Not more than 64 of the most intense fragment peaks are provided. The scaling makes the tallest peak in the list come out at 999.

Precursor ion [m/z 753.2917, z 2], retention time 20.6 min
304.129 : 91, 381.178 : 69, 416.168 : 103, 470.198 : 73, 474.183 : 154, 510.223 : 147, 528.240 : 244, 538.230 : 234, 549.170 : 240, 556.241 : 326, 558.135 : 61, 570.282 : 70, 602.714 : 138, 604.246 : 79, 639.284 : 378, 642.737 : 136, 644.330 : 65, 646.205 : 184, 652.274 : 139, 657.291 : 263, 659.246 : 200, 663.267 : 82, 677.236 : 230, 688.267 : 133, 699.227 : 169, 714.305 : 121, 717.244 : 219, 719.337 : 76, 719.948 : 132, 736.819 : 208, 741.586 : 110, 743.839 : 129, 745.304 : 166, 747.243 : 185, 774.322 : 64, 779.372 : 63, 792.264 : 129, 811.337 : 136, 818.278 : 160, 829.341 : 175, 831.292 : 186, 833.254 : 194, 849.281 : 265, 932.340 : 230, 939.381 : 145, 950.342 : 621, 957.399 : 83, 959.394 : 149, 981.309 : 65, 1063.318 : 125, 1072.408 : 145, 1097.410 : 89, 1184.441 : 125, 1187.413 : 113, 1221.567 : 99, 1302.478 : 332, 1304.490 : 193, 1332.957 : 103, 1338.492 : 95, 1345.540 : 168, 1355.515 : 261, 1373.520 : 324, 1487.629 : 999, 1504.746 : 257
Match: FSSSFTGDQDDDAN (very strong, 99%)
Modified residues: none
Molecular formula: C61H84N16O29
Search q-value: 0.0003
Residues whose order the peaks leave open: F1-S3
Marked peaks: 549.17: y5+, 677.24: y6+, 792.26: y7+, 849.28: y8+, 950.34: y9+, 1097.41: y10+, 1184.44: y11+, 556.24: b5+, 657.29: b6+, 714.31: b7+, 829.34: b8+, 957.40: b9+, 1072.41: b10+, 1302.48: b12+, 1373.52: b13+, 932.34: y9-H2O+, 304.13: b3-H2O+, 538.23: b5-H2O+, 639.28: b6-H2O+, 811.34: b8-H2O+, 939.38: b9-H2O+, 1355.52: b13-H2O+

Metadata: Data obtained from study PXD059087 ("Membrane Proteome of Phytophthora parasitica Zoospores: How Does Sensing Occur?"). The specimen is from Phytophthora nicotianae. Sample details: material: zoospore flagella membrane fraction; time: zoospore stage; medium: V8 liquid medium, then 2% water agar for 7 days, zoospores released in water; extract: membrane-enriched (Mem-PER), SDS-PAGE gel band in-gel tryptic digest. Digestion of the proteins employed trypsin. Data were collected on timsTOF Pro.